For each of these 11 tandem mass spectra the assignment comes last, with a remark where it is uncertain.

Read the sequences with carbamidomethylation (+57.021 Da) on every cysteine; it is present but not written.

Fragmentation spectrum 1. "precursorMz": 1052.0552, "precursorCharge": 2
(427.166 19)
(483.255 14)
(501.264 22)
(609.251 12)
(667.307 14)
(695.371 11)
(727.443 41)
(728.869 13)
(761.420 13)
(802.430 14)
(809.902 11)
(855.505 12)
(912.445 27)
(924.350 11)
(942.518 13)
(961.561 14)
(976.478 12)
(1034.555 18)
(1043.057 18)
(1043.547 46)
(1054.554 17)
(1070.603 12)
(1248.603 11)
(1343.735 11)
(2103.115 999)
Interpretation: KTAAELLQSQGSQAGGSQTLK
Confidence: probable, 90%
Alternatives: nothing close
Molecular formula: C87H151N27O33
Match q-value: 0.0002
Peak assignments: y8 (761.420), y13 (1248.603), b5 (501.264), b7 +LL (727.443), b8 +Q (855.505), b9 +S (942.518), b10 +Q (1070.603), b5-H2O (483.255), precursor-H2O++ (1043.057), precursor-NH3++ (1043.547), precursor (2103.115)

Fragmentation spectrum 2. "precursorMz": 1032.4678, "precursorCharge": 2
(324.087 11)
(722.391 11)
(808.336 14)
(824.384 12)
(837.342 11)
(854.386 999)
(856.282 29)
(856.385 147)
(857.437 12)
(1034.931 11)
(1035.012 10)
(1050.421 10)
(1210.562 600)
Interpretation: no peptide assigned

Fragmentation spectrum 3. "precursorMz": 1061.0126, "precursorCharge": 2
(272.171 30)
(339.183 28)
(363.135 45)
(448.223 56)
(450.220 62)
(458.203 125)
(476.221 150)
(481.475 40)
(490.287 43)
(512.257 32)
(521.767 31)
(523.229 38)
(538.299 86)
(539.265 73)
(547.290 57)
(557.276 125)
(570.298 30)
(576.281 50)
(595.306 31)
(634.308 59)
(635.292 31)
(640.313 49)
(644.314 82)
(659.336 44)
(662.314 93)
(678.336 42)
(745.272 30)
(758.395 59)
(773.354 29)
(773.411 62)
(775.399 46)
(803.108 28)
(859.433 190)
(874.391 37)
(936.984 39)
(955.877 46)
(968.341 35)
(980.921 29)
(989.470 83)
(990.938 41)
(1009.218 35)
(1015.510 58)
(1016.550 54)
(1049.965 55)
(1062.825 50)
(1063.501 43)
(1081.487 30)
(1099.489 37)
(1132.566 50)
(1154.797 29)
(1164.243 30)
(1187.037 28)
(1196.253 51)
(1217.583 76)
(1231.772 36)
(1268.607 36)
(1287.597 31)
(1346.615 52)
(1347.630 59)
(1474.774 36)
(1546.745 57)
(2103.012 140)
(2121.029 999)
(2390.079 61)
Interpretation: MGSSLVSIESAAESSFLSYR
Confidence: probable, 90%
Alternatives: nothing close
Molecular formula: C91H145N23O33S
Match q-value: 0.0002
Peak assignments: y4 (538.299), y7 +SSF (859.433), y11 (1217.583), y12 +E (1346.615), y14 +SI (1546.745), b4 (363.135), b5 +L (476.221), b7 +VS (662.314), b8 +I (775.399), b5-H2O (458.203), b6-H2O (557.276), b7-H2O (644.314), a5 (448.223), precursor (2121.029), y12 isotope (1347.630)

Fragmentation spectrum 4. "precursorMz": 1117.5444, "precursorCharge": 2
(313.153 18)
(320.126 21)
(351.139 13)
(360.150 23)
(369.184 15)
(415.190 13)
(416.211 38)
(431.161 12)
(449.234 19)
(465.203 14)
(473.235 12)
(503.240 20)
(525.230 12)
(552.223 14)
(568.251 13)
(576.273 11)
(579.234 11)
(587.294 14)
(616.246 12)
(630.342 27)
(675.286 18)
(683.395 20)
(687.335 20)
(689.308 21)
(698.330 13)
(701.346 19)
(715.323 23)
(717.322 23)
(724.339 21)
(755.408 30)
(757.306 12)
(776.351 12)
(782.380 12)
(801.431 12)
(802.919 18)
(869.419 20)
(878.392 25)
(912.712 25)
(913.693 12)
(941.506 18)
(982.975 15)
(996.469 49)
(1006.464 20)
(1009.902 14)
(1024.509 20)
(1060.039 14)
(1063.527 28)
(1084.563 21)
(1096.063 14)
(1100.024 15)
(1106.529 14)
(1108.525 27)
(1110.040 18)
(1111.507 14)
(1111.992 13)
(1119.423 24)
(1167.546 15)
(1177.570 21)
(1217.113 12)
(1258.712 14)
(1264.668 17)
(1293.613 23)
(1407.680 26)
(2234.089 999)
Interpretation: DKDQEVLLQTFLDDASPGDK
Confidence: probable, 90%
Alternatives: nothing close
Molecular formula: C96H152N24O37
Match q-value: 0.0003
Peak assignments: y4 (416.211), y5 +S (503.240), y7 +DA (689.308), y12 (1293.613), y19++ (1060.039), b5 (616.246), b6 +V (715.323), b8 +LL (941.506), precursor-H2O++ (1108.525), precursor (2234.089)

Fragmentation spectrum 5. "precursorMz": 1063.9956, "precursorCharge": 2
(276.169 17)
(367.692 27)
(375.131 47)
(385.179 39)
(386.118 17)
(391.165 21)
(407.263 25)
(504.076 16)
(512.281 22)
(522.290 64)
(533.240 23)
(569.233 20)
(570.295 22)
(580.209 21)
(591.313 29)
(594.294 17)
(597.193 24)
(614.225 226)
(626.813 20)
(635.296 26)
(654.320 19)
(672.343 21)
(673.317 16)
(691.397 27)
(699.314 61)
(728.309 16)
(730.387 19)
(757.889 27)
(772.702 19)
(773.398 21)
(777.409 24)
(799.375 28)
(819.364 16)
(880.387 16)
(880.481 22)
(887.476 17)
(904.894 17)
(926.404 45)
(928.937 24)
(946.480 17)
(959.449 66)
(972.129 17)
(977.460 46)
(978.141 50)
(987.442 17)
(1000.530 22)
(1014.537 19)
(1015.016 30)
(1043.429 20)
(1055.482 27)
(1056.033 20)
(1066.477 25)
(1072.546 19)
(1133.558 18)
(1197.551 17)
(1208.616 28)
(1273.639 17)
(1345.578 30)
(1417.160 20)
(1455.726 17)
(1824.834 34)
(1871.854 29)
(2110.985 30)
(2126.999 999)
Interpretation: (pyro)-QQMQDIQAEIDAHNDIFK
Confidence: probable, 90%
Alternatives: nothing close
Molecular formula: C91H139N25O32S
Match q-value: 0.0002
Peak assignments: y3 +IFK (407.263), y4 +D (522.290), y6 +HN (773.398), y8 +DA (959.449), y9 +I (1072.546), b5 (614.225), b8 +IQA (926.404), y2-H2O (276.169), b5-NH3 (597.193), precursor-NH3++ (1055.482)

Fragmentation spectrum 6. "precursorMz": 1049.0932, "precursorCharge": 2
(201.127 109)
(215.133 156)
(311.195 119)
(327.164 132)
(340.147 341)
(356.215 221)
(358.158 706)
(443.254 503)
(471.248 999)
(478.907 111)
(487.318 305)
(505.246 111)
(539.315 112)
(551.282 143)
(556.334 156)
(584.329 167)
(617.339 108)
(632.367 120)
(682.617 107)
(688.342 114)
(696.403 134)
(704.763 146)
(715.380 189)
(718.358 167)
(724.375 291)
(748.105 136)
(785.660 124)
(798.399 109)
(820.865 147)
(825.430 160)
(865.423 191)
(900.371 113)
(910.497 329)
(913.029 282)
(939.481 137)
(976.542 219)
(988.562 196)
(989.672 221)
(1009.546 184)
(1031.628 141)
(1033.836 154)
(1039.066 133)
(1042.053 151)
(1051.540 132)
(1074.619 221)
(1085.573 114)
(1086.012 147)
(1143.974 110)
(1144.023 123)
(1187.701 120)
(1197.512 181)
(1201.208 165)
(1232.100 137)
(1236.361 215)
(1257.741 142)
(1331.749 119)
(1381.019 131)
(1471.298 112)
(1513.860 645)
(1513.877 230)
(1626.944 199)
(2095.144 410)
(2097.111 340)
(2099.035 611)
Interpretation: EIDILPTQLVNTSSVQLVK
Confidence: probable, 90%
Alternatives: nothing close
Molecular formula: C93H161N23O31
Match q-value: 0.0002
Peak assignments: y4 (487.318), y10 (1074.619), y11 +L (1187.701), y14 +PTQ (1513.860), y15 +L (1626.944), b3 +EID (358.158), b4 +I (471.248), b5 +L (584.329), b8 +PTQ (910.497), b3-H2O (340.147), a4 (443.254), a5 (556.334), internal-PTQ (327.164)

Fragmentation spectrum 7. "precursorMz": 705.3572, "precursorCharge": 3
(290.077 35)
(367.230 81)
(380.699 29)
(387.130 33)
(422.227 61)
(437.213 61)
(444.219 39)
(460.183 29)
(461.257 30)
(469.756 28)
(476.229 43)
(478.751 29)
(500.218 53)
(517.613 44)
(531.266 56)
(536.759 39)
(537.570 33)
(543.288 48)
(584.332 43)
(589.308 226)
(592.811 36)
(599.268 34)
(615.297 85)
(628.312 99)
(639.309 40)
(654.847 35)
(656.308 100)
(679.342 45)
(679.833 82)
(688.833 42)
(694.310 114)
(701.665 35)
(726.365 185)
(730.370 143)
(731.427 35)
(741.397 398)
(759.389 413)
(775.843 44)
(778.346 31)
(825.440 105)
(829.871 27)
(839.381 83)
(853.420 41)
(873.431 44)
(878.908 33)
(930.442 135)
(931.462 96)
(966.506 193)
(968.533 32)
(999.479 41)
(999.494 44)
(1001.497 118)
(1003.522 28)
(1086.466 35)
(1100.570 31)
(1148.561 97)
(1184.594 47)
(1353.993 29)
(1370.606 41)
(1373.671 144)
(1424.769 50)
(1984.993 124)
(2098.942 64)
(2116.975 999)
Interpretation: IKECPIPQFAGNPPMTWK
Confidence: probable, 90%
Alternatives: nothing close
Molecular formula: C97H148N24O25S2
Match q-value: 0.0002
Peak assignments: y6 (759.389), y7 +N (873.431), y7++ (437.213), y8 +G (930.442), y9 +A (1001.497), y10 +F (1148.561), y12 +PQ (1373.671), b4 (531.266), b5 +P (628.312), b6 +I (741.397), b8 +PQ (966.506), b10++ +FA (592.811), internal-ECPI (500.218)

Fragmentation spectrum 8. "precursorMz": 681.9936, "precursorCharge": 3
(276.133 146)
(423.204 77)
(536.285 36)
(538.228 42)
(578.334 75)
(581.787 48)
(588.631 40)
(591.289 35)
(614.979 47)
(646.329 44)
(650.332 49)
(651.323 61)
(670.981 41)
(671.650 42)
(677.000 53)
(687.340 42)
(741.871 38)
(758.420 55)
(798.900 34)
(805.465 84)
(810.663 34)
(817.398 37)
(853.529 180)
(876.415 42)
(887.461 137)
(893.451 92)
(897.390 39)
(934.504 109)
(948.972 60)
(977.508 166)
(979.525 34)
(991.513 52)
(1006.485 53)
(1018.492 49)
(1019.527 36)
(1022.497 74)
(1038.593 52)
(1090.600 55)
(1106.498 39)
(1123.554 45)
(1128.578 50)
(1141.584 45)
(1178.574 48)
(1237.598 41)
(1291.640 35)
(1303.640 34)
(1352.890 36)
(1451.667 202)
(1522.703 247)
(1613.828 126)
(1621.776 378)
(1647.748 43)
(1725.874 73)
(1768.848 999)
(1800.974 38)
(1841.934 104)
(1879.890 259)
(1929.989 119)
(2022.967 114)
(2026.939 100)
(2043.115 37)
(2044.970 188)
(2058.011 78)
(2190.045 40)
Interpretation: FQFVACYHELVLECTK
Confidence: probable, 90%
Alternatives: nothing close
Molecular formula: C93H138N22O26S2
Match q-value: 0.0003
Peak assignments: y8 (991.513), y9 +H (1128.578), y10 +Y (1291.640), y10++ (646.329), y11 +C (1451.667), y12 +A (1522.703), y13 +V (1621.776), y14 +F (1768.848), b2 +FQ (276.133), b3 +F (423.204), y14-NH3++ (876.415), y15-NH3 (1879.890), precursor++ (1022.497)

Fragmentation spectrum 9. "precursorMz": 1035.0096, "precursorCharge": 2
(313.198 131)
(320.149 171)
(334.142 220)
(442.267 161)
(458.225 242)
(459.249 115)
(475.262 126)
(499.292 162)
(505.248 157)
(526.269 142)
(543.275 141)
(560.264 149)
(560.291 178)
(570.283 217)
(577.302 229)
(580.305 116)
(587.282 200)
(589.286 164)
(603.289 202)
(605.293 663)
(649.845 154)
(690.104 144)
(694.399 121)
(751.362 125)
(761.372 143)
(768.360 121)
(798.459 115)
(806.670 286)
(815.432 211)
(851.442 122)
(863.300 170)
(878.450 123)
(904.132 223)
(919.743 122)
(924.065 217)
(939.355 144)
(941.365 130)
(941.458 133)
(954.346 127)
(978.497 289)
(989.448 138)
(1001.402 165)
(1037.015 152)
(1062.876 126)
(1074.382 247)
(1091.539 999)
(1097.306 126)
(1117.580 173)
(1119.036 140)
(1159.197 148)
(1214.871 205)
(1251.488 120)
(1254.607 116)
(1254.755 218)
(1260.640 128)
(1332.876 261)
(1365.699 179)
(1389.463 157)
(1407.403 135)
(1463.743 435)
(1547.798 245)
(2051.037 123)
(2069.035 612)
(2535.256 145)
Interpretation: GLGEFTPLYPMLFGGGQER
Confidence: uncertain, 60%
Alternatives: nothing close
Peak assignments: y6 (603.289), y10 (1091.539), y11 +Y (1254.607), b6 (605.293), b8 +PL (815.432), b9 +Y (978.497), y14-H2O (1547.798), y17-NH3++ (941.458), b6-H2O (587.282), a6 (577.302), precursor (2069.035), internal-GEF (334.142), internal-LYPM (505.248)

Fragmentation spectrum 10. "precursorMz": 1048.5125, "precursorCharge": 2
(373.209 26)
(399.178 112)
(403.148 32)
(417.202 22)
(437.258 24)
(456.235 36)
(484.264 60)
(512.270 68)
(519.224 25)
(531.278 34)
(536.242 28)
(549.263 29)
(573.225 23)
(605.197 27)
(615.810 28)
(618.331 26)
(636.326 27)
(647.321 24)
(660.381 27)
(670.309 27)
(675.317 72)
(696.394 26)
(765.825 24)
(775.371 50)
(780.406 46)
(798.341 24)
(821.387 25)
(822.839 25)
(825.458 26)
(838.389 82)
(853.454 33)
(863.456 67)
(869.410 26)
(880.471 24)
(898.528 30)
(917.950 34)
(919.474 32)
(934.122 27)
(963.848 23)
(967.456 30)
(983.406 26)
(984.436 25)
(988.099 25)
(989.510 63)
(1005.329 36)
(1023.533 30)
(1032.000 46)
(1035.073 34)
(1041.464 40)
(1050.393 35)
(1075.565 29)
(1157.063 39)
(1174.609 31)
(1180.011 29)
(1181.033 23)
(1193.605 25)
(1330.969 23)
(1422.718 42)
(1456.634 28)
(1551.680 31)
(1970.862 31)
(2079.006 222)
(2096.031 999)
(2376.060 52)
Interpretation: NFHIYYQLLEGASQEQR
Confidence: probable, 90%
Alternatives: nothing close
Molecular formula: C94H138N26O29
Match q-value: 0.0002
Peak assignments: y5 (647.321), y7 +GA (775.371), y15++ (917.950), b3 +NFH (399.178), b4 +I (512.270), b5 +Y (675.317), b6 +Y (838.389), b9-H2O (1174.609), a4 (484.264), precursor (2096.031)

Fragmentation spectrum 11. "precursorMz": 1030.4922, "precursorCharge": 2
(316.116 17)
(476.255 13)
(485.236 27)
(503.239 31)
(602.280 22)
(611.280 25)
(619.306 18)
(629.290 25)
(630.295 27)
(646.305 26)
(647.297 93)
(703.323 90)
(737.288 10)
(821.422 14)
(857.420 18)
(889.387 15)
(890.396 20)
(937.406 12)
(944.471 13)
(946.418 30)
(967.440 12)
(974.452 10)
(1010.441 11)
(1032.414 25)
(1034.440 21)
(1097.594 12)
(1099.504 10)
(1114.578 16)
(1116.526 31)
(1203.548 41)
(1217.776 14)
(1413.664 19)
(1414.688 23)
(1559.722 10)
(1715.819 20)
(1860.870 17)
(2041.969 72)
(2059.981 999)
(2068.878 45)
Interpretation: DEKTTQDQLEKPQNEEK
Confidence: uncertain, 60%
Alternatives: nothing close
Peak assignments: y5 (647.297), y9 (1114.578), b6 (703.323), b8 +DQ (946.418), b12 (1413.664), y5-H2O (629.290), precursor (2059.981)

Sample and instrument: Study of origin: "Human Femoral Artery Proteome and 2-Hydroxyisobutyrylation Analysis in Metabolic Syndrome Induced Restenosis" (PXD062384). Species sampled: Homo sapiens. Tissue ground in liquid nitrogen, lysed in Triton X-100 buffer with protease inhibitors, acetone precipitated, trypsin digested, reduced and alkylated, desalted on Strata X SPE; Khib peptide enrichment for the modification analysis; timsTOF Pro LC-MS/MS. Protease: trypsin. The data come from timsTOF Pro. These are deconvoluted peaks, so an ion of higher charge, the precursor included, can appear at its 1+ m/z.